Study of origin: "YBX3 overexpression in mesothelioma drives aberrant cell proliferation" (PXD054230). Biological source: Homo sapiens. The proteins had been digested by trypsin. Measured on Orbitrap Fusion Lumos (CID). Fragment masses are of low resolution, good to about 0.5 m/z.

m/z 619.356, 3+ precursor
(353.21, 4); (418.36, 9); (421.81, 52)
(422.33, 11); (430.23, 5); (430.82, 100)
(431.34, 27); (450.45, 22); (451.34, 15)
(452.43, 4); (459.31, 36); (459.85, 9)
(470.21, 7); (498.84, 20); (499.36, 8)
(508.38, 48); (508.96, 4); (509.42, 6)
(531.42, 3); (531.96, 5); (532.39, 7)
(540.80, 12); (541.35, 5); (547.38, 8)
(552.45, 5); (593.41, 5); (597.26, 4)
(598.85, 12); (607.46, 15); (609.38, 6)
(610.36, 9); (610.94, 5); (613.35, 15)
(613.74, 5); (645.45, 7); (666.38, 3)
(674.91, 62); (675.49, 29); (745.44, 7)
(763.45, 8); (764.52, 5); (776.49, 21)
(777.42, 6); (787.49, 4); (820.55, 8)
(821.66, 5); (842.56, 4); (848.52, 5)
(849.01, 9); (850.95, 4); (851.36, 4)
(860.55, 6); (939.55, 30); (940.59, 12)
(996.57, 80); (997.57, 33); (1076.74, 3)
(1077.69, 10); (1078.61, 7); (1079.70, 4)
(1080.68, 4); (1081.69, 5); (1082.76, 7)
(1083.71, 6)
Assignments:
451.34 y1 +K(tmtpro)
508.38 y2 +G
609.38 y3 +T
763.45 y5 +PG
860.55 y6 +P
430.82 y6^2
459.31 y7^2 +G
540.80 y8^2 +Y
532.39 b2 +(tmtpro)-NI
645.45 b3 +L
776.49 b4 +M
939.55 b5 +Y
996.57 b6 +G
498.84 b6^2
547.38 b7^2 +P
674.91 b10^2 +PGT
745.44 y5-18
842.56 y6-18
421.81 y6-18^2
450.45 y7-18^2
613.35 p-18^3
452.43 y1 M+1
764.52 y5 M+1
777.42 b4 M+1
940.59 b5 M+1
997.57 b6 M+1
Call: (tmtpro)-NILMYGPPGTGK(tmtpro)
Estimated confidence: secure
Monoisotopic mass: 1855.0523 Da
Matched intensity: 69%
Backbone bonds with an ion: 9 of 11
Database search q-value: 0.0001
Taxon: Homo sapiens
Measured neutral mass: 1855.046 Da
Order not shown by the fragments: N1-I2, P8-G9